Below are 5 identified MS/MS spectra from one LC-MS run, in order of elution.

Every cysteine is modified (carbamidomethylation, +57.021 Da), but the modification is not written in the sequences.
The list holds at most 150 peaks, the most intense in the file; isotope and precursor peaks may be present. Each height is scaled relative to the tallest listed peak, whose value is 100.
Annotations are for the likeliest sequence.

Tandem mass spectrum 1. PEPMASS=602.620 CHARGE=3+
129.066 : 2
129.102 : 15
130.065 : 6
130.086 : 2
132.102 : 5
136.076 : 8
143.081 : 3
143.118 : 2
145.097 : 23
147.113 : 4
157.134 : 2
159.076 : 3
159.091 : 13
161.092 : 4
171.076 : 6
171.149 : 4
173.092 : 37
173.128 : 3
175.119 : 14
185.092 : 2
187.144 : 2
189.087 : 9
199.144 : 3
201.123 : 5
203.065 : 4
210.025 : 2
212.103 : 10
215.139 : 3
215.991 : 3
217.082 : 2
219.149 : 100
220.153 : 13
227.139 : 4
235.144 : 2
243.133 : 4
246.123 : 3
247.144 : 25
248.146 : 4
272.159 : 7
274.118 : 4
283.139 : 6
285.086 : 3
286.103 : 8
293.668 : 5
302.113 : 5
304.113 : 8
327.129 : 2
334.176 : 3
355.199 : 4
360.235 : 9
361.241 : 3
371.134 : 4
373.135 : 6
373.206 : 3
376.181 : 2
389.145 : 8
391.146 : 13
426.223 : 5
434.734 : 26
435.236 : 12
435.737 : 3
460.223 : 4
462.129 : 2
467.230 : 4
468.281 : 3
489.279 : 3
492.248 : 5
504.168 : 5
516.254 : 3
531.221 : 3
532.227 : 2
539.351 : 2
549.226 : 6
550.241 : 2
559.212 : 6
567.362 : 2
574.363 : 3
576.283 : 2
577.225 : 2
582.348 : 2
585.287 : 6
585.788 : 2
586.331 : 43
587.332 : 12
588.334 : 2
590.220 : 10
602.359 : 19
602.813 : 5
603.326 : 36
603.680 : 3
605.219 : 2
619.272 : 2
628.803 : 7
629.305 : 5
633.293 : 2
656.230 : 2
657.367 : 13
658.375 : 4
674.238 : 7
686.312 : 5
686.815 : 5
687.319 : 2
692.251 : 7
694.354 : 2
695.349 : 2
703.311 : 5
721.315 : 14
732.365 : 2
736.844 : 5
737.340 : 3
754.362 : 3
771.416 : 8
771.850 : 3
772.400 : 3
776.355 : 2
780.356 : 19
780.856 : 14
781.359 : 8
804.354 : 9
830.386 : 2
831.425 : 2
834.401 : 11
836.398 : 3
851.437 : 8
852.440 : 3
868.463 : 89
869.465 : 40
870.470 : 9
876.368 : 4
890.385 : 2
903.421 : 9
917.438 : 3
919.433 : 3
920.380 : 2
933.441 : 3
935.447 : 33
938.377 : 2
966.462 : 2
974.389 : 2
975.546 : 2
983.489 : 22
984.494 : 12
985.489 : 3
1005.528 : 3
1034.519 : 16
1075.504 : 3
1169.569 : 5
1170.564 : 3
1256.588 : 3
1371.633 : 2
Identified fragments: 175.119 -> y(1) +R, 360.235 -> y(3) +GK, 489.279 -> y(4) +E, 586.331 -> y(5) +P, 293.668 -> y(5)²⁺, 657.367 -> y(6) +A, 771.416 -> y(7) +N, 868.463 -> y(8) +P, 434.734 -> y(8)²⁺, 983.489 -> y(9) +D, 492.248 -> y(9)²⁺, 1169.569 -> y(10) +W, 585.287 -> y(10)²⁺, 1256.588 -> y(11) +S, 628.803 -> y(11)²⁺, 1371.633 -> y(12) +D, 686.312 -> y(12)²⁺, 736.844 -> y(13)²⁺ +T, 780.356 -> y(14)²⁺ +S, 247.144 -> b(2) +FV, 334.176 -> b(3) +S, 851.437 -> y(8)-NH3, 426.223 -> y(8)-NH3²⁺, 966.462 -> y(9)-NH3, 576.283 -> y(10)-H2O²⁺, 771.850 -> y(14)-NH3²⁺, 619.272 -> b(6)-H2O, 920.380 -> b(8)-H2O, 219.149 -> a(2), 903.421 -> parent²⁺, 161.092 -> int ST-CO, 171.076 -> int ST-H2O, 189.087 -> int ST, 203.065 -> int DS, 212.103 -> int PN, 217.082 -> int TD, 246.123 -> int SW-CO, 274.118 -> int SW, 283.139 -> int PNA, 286.103 -> int STD-H2O, 302.113 -> int WD, 304.113 -> int STD, 327.129 -> int DPN, 371.134 -> int DSW-H2O, 389.145 -> int DSW, 391.146 -> int STDS, 504.168 -> int DSWD, 159.091 -> immonium W, 220.153 -> a(2) 13C, 248.146 -> b(2) 13C, 361.241 -> y(3) 13C, 435.236 -> y(8)²⁺ 13C, 435.737 -> y(8)²⁺ 13C2, 585.788 -> y(10)²⁺ 13C, 587.332 -> y(5) 13C, 588.334 -> y(5) 13C2, 629.305 -> y(11)²⁺ 13C, 658.375 -> y(6) 13C, 686.815 -> y(12)²⁺ 13C, 687.319 -> y(12)²⁺ 13C2, 737.340 -> y(13)²⁺ 13C, 780.856 -> y(14)²⁺ 13C, 781.359 -> y(14)²⁺ 13C2, 852.440 -> y(8)-NH3 13C, 869.465 -> y(8) 13C, 870.470 -> y(8) 13C2, 984.494 -> y(9) 13C, 985.489 -> y(9) 13C2, 1170.564 -> y(10) 13C
Candidate peptides: {"FVSTDSWDPNAPEGKR": "almost certain, 99%"}
Matched intensity: 61%
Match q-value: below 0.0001
Protein: Carotenoid oxygenase (Esi_0023_0168, D8LJ08)

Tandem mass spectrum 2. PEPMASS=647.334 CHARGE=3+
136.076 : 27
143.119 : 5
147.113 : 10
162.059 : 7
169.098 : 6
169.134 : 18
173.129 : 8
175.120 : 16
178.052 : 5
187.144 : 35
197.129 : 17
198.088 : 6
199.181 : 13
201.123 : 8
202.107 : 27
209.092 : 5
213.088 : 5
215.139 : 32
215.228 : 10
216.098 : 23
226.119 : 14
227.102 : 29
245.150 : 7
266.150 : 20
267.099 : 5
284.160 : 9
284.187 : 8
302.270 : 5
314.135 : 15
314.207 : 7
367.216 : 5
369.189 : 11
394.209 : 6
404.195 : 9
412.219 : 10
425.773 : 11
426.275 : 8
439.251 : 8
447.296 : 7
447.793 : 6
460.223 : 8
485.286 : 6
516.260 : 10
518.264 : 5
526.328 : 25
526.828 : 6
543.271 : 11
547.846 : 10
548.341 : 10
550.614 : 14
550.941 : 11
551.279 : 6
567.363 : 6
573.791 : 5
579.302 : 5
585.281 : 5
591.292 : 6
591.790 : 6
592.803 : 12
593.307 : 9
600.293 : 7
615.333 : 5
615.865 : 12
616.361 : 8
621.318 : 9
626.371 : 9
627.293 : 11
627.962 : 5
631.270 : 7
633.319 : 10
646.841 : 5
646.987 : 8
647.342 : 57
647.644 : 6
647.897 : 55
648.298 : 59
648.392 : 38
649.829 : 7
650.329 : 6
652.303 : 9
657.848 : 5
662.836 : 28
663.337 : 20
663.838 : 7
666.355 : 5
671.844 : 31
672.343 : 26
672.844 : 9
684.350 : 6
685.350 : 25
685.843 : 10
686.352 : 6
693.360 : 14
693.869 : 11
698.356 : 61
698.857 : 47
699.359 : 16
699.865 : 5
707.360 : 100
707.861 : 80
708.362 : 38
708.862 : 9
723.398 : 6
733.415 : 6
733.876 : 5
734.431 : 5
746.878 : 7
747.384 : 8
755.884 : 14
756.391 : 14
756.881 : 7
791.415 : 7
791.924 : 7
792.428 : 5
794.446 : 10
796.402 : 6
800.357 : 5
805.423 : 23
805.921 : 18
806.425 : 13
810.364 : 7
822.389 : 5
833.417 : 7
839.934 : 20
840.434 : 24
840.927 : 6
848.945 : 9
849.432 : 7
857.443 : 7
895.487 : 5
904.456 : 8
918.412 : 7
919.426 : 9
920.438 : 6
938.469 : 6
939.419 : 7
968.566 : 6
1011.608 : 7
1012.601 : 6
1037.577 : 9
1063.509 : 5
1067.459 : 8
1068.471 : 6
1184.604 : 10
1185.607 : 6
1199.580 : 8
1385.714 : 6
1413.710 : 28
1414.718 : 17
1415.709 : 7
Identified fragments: 756.391 -> y(8), 215.139 -> b(2) +TL, 314.207 -> b(3) +V, 938.469 -> b(8), 543.271 -> b(9)²⁺ +F, 1184.604 -> b(10) +V, 592.803 -> b(10)²⁺, 621.318 -> b(11)²⁺ +G, 671.844 -> b(12)²⁺ +T, 1413.710 -> b(13) +A, 707.360 -> b(13)²⁺, 755.884 -> b(14)²⁺ +P, 805.423 -> b(15)²⁺ +V, 848.945 -> b(16)²⁺ +S, 226.119 -> y(2)-H2O, 227.102 -> y(2)-NH3, 314.135 -> y(3)-NH3, 412.219 -> y(4)-H2O, 197.129 -> b(2)-H2O, 627.293 -> b(6)-H2O, 662.836 -> b(12)-H2O²⁺, 698.356 -> b(13)-H2O²⁺, 746.878 -> b(14)-H2O²⁺, 747.384 -> b(14)-NH3²⁺, 839.934 -> b(16)-H2O²⁺, 840.434 -> b(16)-NH3²⁺, 904.456 -> b(17)-NH3²⁺, 187.144 -> a(2), 1385.714 -> a(13), 169.098 -> int AP, 198.088 -> int SQ-H2O, 216.098 -> int SQ, 266.150 -> int PVS-H2O, 284.160 -> int PVS, 593.307 -> b(10)²⁺ 13C, 663.337 -> b(12)-H2O²⁺ 13C, 663.838 -> b(12)-H2O²⁺ 13C2, 672.343 -> b(12)²⁺ 13C, 672.844 -> b(12)²⁺ 13C2, 698.857 -> b(13)-H2O²⁺ 13C, 699.359 -> b(13)-H2O²⁺ 13C2, 699.865 -> b(13)-H2O²⁺ 13C3, 707.861 -> b(13)²⁺ 13C, 708.362 -> b(13)²⁺ 13C2, 708.862 -> b(13)²⁺ 13C3, 805.921 -> b(15)²⁺ 13C, 806.425 -> b(15)²⁺ 13C2, 1185.607 -> b(10) 13C, 1414.718 -> b(13) 13C, 1415.709 -> b(13) 13C2
Candidate peptides: {"TLVEDSHRFVGTAPVSQP": "almost certain, 99%"}
Matched intensity: 50%
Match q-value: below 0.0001
Protein: Mannitol 1-phosphate dehydrogenase (MPDH1, D7FMJ8)

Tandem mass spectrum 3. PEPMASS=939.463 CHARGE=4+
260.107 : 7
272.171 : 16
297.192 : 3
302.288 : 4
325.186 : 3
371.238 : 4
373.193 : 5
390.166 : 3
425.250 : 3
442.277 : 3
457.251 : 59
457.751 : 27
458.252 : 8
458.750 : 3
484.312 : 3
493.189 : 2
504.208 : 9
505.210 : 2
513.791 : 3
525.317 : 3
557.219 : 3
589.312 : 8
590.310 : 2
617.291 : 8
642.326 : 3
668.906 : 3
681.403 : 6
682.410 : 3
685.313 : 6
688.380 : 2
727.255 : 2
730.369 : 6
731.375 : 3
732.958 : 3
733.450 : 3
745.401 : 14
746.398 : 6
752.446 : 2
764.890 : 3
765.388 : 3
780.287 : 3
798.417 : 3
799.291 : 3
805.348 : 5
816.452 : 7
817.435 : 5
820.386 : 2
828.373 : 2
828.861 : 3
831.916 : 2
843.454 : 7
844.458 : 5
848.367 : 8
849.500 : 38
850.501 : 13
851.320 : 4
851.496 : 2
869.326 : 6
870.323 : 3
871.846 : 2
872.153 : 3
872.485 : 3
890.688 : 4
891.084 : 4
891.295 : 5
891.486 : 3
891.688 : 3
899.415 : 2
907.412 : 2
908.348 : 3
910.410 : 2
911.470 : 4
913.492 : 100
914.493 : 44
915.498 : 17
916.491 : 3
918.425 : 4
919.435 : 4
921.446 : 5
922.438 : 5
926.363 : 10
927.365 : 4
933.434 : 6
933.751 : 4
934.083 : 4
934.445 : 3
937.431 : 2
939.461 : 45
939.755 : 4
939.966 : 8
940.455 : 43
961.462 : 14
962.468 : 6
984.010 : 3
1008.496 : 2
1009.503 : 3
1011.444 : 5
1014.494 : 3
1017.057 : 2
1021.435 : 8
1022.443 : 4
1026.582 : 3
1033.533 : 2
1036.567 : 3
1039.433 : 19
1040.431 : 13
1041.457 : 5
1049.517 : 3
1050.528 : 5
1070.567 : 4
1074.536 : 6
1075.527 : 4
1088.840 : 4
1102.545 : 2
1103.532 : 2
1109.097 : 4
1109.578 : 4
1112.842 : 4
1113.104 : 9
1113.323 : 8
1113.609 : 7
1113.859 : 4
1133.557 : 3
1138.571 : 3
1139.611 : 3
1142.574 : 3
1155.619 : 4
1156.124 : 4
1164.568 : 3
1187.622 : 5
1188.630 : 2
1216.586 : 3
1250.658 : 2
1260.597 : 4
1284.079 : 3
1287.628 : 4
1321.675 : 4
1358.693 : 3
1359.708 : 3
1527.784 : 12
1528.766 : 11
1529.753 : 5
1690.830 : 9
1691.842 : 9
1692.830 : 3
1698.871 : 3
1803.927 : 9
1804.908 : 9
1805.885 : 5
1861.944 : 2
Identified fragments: 272.171 -> y(2) +PR, 371.238 -> y(3) +V, 442.277 -> y(4) +A, 589.312 -> y(5) +M(+15.99), 688.380 -> y(6) +V, 745.401 -> y(7) +G, 816.452 -> y(8) +A, 913.492 -> y(9) +P, 457.251 -> y(9)²⁺, 1026.582 -> y(10) +L, 513.791 -> y(10)²⁺, 1358.693 -> y(25)²⁺, 493.189 -> b(4), 727.255 -> b(6) +M(+15.99)S, 869.326 -> b(8) +AA, 926.363 -> b(9) +G, 1039.433 -> b(10) +I, 425.250 -> y(4)-NH3, 525.317 -> y(5)-CH4SO, 681.403 -> y(7)-CH4SO, 752.446 -> y(8)-CH4SO, 1287.628 -> y(12)-NH3, 1155.619 -> y(22)-NH3²⁺, 780.287 -> b(7)-H2O, 851.320 -> b(8)-H2O, 908.348 -> b(9)-H2O, 1021.435 -> b(10)-H2O, 1011.444 -> a(10), 939.461 -> parent⁴⁺, 297.192 -> int KPA, 325.186 -> int PAGV, 390.166 -> int PEY, 504.208 -> int PEYN, 557.219 -> int PAGTDD, 617.291 -> int PEYNI, 457.751 -> y(9)²⁺ 13C, 458.252 -> y(9)²⁺ 13C2, 458.750 -> y(9)²⁺ 13C3, 505.210 -> int PEYN 13C, 590.310 -> y(5) 13C, 682.410 -> y(7)-CH4SO 13C, 746.398 -> y(7) 13C, 870.323 -> b(8) 13C, 914.493 -> y(9) 13C, 915.498 -> y(9) 13C2, 927.365 -> b(9) 13C, 1022.443 -> b(10)-H2O 13C, 1040.431 -> b(10) 13C, 1156.124 -> y(22)-NH3²⁺ 13C
Candidate peptides: {"AYEEM(+15.99)SAAGIPEYNILIKPAGTDDYLPAGVM(+15.99)AVPR": "highly likely, 90%"}
Matched intensity: 50%
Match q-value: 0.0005
Protein: Uncharacterized protein (Esi_0032_0127, D7FX62)

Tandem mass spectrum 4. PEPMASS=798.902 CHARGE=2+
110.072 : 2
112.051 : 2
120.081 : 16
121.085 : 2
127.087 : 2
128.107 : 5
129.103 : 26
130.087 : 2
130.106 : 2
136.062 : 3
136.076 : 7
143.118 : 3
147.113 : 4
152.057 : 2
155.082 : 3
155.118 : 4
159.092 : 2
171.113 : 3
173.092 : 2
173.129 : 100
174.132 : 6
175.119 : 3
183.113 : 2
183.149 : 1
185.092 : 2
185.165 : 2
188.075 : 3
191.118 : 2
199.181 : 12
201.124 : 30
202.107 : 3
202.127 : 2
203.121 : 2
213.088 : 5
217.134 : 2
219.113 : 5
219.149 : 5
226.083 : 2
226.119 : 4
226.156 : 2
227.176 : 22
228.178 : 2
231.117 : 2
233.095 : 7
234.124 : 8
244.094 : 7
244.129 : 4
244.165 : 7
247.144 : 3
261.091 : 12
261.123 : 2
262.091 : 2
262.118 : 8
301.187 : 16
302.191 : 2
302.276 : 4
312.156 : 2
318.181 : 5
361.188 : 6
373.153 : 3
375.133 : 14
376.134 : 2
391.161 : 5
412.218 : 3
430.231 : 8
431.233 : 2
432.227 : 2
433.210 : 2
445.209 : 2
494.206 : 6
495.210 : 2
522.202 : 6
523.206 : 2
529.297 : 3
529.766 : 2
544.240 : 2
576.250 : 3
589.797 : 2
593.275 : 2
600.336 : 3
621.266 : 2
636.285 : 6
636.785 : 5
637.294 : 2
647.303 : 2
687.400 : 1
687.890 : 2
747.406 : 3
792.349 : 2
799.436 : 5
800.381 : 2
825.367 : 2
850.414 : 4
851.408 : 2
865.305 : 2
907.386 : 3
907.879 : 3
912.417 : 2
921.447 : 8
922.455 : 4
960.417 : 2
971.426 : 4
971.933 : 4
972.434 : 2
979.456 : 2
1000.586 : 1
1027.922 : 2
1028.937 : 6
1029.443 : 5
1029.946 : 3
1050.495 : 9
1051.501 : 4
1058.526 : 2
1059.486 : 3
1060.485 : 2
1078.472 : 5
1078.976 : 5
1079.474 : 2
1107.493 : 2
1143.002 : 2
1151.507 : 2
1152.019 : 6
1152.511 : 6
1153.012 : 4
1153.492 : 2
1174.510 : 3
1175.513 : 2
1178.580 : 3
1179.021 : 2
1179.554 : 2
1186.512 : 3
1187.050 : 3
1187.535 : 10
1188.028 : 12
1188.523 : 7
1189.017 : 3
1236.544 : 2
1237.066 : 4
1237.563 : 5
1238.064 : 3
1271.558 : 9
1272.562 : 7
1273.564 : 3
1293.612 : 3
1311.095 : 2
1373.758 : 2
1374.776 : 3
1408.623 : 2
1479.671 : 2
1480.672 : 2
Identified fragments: 147.113 -> y(1) +K, 960.417 -> y(7), 1059.486 -> y(8) +V, 1174.510 -> y(9) +D, 1271.558 -> y(10) +P, 636.285 -> y(10)²⁺, 227.176 -> b(2) +LL, 129.103 -> y(1)-H2O, 130.087 -> y(1)-NH3, 199.181 -> a(2), 120.081 -> immonium F, 136.076 -> immonium Y, 121.085 -> immonium F 13C, 130.106 -> y(1)-H2O 13C, 228.178 -> b(2) 13C, 636.785 -> y(10)²⁺ 13C, 1060.485 -> y(8) 13C, 1175.513 -> y(9) 13C, 1272.562 -> y(10) 13C, 1273.564 -> y(10) 13C2
Candidate peptides: {"LLVPDVCYDDFLK": "highly likely, 90%"}
Matched intensity: 19%
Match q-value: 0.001
Protein: vesicle-fusing ATPase (Esi_0021_0146, D7FR02)

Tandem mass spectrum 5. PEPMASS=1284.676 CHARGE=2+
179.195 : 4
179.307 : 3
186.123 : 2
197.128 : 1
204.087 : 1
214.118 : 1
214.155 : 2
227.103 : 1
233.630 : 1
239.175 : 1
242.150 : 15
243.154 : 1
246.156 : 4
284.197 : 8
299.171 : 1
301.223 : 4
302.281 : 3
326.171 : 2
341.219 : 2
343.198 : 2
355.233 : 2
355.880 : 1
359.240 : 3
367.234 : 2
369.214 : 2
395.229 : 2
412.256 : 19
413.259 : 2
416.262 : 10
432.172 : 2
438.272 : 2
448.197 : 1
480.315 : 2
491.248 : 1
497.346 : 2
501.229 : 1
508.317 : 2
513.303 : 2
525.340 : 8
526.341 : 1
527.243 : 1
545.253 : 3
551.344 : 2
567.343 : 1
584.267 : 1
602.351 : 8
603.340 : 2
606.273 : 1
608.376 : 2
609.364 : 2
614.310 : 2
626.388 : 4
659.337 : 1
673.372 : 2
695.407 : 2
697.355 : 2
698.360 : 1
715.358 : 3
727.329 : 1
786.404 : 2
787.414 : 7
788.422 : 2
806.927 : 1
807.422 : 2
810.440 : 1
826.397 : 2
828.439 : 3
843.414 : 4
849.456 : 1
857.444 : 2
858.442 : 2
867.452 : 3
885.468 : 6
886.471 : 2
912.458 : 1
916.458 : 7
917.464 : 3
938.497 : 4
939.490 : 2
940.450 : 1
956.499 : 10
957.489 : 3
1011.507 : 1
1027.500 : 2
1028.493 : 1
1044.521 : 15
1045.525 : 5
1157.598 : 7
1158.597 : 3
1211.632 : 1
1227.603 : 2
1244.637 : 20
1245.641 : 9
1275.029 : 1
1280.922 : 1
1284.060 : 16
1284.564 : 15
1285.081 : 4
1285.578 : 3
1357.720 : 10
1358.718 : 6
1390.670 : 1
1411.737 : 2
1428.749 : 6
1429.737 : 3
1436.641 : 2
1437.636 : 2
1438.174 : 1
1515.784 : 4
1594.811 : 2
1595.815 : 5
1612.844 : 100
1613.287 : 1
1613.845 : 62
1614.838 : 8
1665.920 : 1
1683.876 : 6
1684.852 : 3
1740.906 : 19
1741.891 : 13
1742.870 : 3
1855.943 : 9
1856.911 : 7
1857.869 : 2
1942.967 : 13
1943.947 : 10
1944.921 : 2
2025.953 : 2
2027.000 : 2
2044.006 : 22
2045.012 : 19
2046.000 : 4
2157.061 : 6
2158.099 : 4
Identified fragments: 246.156 -> y(2) +AR, 359.240 -> y(3) +L, 416.262 -> y(4) +G, 602.351 -> y(5) +W, 673.372 -> y(6) +A, 787.414 -> y(7) +N, 916.458 -> y(8) +E, 1044.521 -> y(9) +Q, 1157.598 -> y(10) +I, 1244.637 -> y(11) +S, 1357.720 -> y(12) +L, 1428.749 -> y(13) +A, 1515.784 -> y(14) +S, 1612.844 -> y(15) +P, 806.927 -> y(15)²⁺, 1683.876 -> y(16) +A, 1740.906 -> y(17) +G, 1855.943 -> y(18) +D, 1942.967 -> y(19) +S, 2044.006 -> y(20) +T, 2157.061 -> y(21) +I, 284.197 -> b(3) +AVL, 412.256 -> b(4) +Q, 525.340 -> b(5) +I, 626.388 -> b(6) +T, 828.439 -> b(8) +SD, 885.468 -> b(9) +G, 956.499 -> b(10) +A, 1211.632 -> b(13) +PSA, 1411.737 -> b(15) +LS, 1027.500 -> y(9)-NH3, 1227.603 -> y(11)-NH3, 1594.811 -> y(15)-H2O, 1595.815 -> y(15)-NH3, 2027.000 -> y(20)-NH3, 395.229 -> b(4)-NH3, 508.317 -> b(5)-NH3, 608.376 -> b(6)-H2O, 609.364 -> b(6)-NH3, 695.407 -> b(7)-H2O, 810.440 -> b(8)-H2O, 867.452 -> b(9)-H2O, 938.497 -> b(10)-H2O, 497.346 -> a(5), 214.155 -> int LQ-CO, 242.150 -> int LQ, 341.219 -> int VLQ, 343.198 -> int QIT, 355.233 -> int LQI, 369.214 -> int PSAL, 243.154 -> int LQ 13C, 413.259 -> b(4) 13C, 526.341 -> b(5) 13C, 788.422 -> y(7) 13C, 807.422 -> y(15)²⁺ 13C, 886.471 -> b(9) 13C, 917.464 -> y(8) 13C, 1045.525 -> y(9) 13C, 1158.597 -> y(10) 13C, 1245.641 -> y(11) 13C, 1358.718 -> y(12) 13C, 1613.845 -> y(15) 13C, 1614.838 -> y(15) 13C2, 2045.012 -> y(20) 13C, 2046.000 -> y(20) 13C2
Candidate peptides: {"AVLQITSDGAPSALSIQENAWGLAR": "almost certain, 99%"}
Matched intensity: 74%
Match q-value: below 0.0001
Protein: Fructose-bisphosphate aldolase (FBA1, D7FNZ9)

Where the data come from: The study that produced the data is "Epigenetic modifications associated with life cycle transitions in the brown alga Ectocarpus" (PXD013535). Sample from Ectocarpus siliculosus. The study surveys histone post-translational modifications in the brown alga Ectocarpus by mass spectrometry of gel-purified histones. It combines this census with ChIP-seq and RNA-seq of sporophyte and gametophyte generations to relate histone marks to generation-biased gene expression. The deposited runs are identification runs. Recorded for this sample: strain: Ec32; material: histones from isolated nuclei; extract: acid-extracted histones, SDS-PAGE gel band, protease digest. Proteins were proteolysed with trypsin. The fragmentation method was HCD, and the measurements were made on Q Exactive HF-X.